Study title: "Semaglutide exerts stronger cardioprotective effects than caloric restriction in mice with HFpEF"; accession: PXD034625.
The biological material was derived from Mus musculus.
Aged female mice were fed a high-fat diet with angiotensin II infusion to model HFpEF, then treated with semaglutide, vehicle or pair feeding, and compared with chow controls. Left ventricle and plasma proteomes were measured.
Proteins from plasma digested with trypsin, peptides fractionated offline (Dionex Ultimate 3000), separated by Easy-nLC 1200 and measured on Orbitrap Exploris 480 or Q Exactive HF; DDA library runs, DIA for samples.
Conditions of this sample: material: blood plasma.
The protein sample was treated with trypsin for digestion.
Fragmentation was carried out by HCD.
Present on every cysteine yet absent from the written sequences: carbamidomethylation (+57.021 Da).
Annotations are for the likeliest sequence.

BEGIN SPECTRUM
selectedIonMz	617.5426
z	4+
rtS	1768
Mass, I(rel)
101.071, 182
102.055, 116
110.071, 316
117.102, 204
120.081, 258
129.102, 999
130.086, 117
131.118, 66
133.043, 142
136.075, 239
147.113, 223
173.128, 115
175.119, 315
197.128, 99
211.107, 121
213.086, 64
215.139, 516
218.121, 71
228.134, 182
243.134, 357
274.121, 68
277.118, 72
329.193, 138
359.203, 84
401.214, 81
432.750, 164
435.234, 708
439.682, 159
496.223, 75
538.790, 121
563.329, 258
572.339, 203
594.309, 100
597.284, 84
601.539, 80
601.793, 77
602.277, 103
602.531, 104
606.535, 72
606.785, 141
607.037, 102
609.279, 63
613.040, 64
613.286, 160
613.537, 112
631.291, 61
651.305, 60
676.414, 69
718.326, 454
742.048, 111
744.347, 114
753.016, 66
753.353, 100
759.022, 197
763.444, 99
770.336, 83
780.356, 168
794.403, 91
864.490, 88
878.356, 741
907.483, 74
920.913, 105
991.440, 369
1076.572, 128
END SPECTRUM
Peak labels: y1 at 175.119 | y3 at 435.234 | y3(2+) at 218.121 | y4 at 563.329 | y5 at 676.414 | y6 at 763.444 | y7 at 864.490 | y7(2+) at 432.750 | y9 at 1076.572 | y9(2+) at 538.790 | y20(3+) at 780.356 | y10-NH3(2+) at 594.309 | p-CH4SO(4+) at 601.539 | p-H2O(4+) at 613.040 | p-NH3(4+) at 613.286 | imm Q at 101.071 | imm E at 102.055 | imm Y at 136.075 | p-CH4SO(4+) 13C at 601.793 | p-NH3(4+) 13C at 613.537
Assignment: KGGETSEM[Oxidation]YLIQPDTSIKPYR and a calcium ion in place of two protons (+37.947 Da), position not fixed by the fragments
Confidence: tentative
Next best: none found